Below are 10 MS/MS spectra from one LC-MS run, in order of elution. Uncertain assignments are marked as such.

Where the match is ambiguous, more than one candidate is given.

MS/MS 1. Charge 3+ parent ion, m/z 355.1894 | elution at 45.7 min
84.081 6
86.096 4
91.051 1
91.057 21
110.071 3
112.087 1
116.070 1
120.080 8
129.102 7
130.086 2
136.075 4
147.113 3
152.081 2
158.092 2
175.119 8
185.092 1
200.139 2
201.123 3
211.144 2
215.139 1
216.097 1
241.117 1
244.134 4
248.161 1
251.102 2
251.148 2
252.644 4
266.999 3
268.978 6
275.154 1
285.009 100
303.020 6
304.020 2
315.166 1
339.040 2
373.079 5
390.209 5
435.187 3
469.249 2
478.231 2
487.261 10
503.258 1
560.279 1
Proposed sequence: AKDYVPSQR
Reliability: 0.99
Not ruled out: n/a
Modified residues: none | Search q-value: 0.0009
Peak assignments: 84.08 (imm. K-17) | 112.09 (imm. R-17) | 136.08 (imm. Y) | 158.09 (y1-17) | 175.12 (y1) | 200.14 (b2) | 244.13 (y4^2+) | 315.17 (b3) | 390.21 (y3) | 469.25 (y4-18) | 478.23 (b4) | 487.26 (y4)

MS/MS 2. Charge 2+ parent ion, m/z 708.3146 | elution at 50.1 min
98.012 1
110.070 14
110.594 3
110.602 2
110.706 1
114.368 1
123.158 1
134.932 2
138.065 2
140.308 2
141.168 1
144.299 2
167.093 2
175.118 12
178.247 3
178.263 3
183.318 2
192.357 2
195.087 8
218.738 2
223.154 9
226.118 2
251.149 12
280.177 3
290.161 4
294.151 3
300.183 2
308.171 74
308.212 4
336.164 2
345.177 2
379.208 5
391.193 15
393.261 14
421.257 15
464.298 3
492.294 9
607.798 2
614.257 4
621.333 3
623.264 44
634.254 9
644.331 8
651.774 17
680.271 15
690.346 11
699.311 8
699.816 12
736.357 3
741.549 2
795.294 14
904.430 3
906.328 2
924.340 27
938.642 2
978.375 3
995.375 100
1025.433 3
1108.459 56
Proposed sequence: IGHLAEDC[+71.0371]DSER
Reliability: 0.90
Not ruled out: n/a
Peak assignments: 110.07 (imm. H) | 167.09 (int. GH-28) | 175.12 (y1) | 195.09 (int. GH) | 223.15 (int. HL-28) | 251.15 (int. HL) | 280.18 (a3) | 290.16 (b3-18) | 308.17 (b3) | 379.21 (int. GHLA) | 391.19 (y3) | 393.26 (a4) | 421.26 (b4) | 464.30 (a5) | 492.29 (b5) | 614.26 (y10-18^2+) | 621.33 (b6) | 623.26 (y10^2+) | 651.77 (y11^2+) | 680.27 (y5) | 699.31 (precursor-18^2+) | 699.82 (precursor-18^2+ isotope) | 736.36 (b7) | 795.29 (y6) | 906.33 (y7-18) | 924.34 (y7) | 995.38 (y8) | 1025.43 (b9) | 1108.46 (y9)

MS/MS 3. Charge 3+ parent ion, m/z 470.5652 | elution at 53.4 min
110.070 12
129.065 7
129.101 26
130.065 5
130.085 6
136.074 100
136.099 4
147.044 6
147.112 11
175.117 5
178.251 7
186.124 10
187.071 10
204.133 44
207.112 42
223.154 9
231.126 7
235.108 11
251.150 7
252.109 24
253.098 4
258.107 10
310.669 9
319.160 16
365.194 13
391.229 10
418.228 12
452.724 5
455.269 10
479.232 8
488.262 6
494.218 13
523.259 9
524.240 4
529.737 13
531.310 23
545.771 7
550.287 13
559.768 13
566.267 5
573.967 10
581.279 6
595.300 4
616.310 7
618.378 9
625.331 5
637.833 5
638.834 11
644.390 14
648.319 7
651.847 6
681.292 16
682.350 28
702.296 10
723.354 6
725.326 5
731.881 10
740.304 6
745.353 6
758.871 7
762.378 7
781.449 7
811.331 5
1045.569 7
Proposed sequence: GGHIPWNDEKEK
Reliability: 0.90
Not ruled out: n/a
Modified residues: none | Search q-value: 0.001
Peak assignments: 110.07 (imm. H) | 129.10 (y1-18) | 130.09 (y1-17) | 147.11 (y1) | 252.11 (b3) | 365.19 (b4) | 523.26 (y8^2+) | 648.32 (b6) | 745.35 (b7-17) | 762.38 (b7)

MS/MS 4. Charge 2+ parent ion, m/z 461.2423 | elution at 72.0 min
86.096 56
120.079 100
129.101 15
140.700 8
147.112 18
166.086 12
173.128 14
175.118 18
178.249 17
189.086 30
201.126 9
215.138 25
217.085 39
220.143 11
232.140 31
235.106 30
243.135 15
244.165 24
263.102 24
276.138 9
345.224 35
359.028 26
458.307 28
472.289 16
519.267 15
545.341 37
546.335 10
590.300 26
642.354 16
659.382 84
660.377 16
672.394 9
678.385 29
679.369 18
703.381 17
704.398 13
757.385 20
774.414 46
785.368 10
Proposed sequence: FDNSLIGR
Reliability: 0.99
Not ruled out: n/a
Modified residues: none | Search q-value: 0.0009
Peak assignments: 86.10 (imm. L/I) | 120.08 (imm. F) | 175.12 (y1) | 232.14 (y2) | 235.11 (a2) | 263.10 (b2) | 345.22 (y3) | 458.31 (y4) | 545.34 (y5) | 642.35 (y6-17) | 659.38 (y6) | 757.39 (y7-17) | 774.41 (y7)

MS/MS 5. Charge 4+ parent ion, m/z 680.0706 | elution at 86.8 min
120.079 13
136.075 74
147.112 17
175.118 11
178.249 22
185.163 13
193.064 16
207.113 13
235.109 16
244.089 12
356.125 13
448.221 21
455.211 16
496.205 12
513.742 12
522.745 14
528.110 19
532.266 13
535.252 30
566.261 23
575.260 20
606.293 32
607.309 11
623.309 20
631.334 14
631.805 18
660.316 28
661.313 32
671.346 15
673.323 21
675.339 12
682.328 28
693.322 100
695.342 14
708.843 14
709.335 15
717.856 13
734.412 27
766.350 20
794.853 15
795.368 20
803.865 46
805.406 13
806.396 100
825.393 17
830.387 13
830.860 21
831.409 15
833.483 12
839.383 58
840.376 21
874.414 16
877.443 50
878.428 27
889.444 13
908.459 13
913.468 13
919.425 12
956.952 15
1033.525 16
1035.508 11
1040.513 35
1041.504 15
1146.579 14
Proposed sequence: GHSHIVQDC[+71.0371]TLTADGAYALSASWDK
Reliability: 0.90
Not ruled out: n/a
Peak assignments: 136.08 (imm. Y) | 147.11 (y1) | 207.11 (int. AY-28) | 235.11 (int. AY) | 448.22 (y3) | 455.21 (b12^3+) | 532.27 (b5) | 535.25 (y4) | 566.26 (b10-18^2+) | 575.26 (b10^2+) | 606.29 (y5) | 631.33 (b6) | 631.81 (b11^2+) | 673.32 (b12-18^2+) | 682.33 (b12^2+) | 693.32 (y6) | 708.84 (b13-18^2+) | 709.34 (b13-17^2+) | 717.86 (b13^2+) | 766.35 (b14-18^2+) | 794.85 (b15-18^2+) | 795.37 (b15-17^2+) | 803.87 (b15^2+) | 806.40 (y7) | 830.39 (b16-18^2+) | 830.86 (b16-17^2+) | 839.38 (b16^2+) | 874.41 (b8) | 877.44 (y8) | 1040.51 (y9)

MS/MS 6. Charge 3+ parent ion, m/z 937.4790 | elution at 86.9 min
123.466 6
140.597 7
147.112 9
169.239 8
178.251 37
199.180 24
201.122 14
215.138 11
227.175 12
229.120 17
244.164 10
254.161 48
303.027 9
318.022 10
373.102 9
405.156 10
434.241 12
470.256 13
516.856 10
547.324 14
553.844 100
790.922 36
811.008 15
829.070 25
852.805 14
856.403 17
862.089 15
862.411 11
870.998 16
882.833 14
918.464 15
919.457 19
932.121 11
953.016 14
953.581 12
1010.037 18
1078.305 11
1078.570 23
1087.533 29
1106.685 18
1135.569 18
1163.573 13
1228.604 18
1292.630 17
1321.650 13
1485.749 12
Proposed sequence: LIENADHNYYGIEGDPNALGLPIRR
Reliability: 0.60
Not ruled out: n/a
Peak assignments: 199.18 (a2) | 227.18 (b2) | 470.26 (b4) | 553.84 (y10^2+) | 862.09 (y23^3+) | 1106.69 (y10) | 1135.57 (y20^2+) | 1292.63 (y23^2+)

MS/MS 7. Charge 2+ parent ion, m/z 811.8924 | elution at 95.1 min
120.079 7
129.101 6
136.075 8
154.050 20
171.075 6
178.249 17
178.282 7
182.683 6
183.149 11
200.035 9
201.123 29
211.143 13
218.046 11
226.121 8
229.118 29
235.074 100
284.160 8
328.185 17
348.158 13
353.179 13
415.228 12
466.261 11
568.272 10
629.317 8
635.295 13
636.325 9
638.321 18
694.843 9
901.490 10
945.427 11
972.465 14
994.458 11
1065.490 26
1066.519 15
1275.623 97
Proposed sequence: SM[Oxidation]IPLADMLNADTSK
Reliability: 0.90
Not ruled out: n/a
Modified residues: oxidation on M2 | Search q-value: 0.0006
Peak assignments: 129.10 (y1-18) | 171.08 (b2-64) | 183.15 (int. IP-28) | 211.14 (int. IP) | 235.07 (b2) | 284.16 (b3-64) | 348.16 (b3) | 629.32 (y12-18^2+) | 635.30 (y6) | 638.32 (y12^2+) | 994.46 (y9) | 1065.49 (y10) | 1275.62 (y12)

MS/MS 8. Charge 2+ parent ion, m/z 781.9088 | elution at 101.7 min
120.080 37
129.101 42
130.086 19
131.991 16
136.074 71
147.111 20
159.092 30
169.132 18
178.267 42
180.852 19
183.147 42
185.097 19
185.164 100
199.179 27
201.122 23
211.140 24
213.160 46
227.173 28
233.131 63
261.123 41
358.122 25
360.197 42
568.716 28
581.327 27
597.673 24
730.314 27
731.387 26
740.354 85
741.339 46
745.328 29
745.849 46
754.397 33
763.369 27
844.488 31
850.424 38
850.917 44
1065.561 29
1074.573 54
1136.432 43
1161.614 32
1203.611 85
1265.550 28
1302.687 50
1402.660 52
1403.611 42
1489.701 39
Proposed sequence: M[Oxidation]LVETELLNELSR
Reliability: 0.90
Not ruled out: n/a
Modified residues: oxidation on M1 | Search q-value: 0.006
Peak assignments: 233.13 (a2) | 261.12 (b2) | 360.20 (b3) | 844.49 (y7) | 1074.57 (y9) | 1203.61 (y10) | 1302.69 (y11)

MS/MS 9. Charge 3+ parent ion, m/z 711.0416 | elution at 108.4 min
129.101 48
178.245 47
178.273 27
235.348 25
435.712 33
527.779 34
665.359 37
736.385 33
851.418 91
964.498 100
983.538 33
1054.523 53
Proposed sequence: KSPM[Oxidation]GPQGAIAILDALEEFK
Reliability: 0.90
Not ruled out: n/a
Modified residues: oxidation on M4 | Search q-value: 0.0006
Peak assignments: 129.10 (y1-18) | 435.71 (b9^2+) | 527.78 (b11^2+) | 665.36 (y5) | 736.39 (y6) | 851.42 (y7) | 964.50 (y8) | 1054.52 (b11)

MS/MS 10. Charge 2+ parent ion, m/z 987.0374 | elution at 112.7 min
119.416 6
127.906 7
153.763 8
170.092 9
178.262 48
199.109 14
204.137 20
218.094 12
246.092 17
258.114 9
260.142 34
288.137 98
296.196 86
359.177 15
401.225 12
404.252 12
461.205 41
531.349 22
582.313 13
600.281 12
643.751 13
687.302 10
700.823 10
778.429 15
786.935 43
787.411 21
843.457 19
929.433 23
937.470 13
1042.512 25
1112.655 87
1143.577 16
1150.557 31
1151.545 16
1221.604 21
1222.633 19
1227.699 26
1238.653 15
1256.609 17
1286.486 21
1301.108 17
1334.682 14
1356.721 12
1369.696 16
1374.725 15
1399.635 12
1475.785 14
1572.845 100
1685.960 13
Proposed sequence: IC[+71.0371]LPTFDPEELITLIGK
Reliability: 0.90
Not ruled out: n/a
Peak assignments: 199.11 (int. PT) | 204.14 (y2) | 260.14 (a2) | 288.14 (b2) | 401.23 (b3) | 461.21 (int. PTFD) | 531.35 (y5) | 582.31 (int. PEELI) | 687.30 (int. PTFDPE) | 778.43 (y14-17^2+) | 786.94 (y14^2+) | 843.46 (y15^2+) | 1112.66 (y10) | 1227.70 (y11) | 1356.72 (y12-18) | 1374.73 (y12) | 1475.79 (y13) | 1572.85 (y14) | 1685.96 (y15)

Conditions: Enzymatic digestion was performed using trypsin. Fragmentation method: HCD.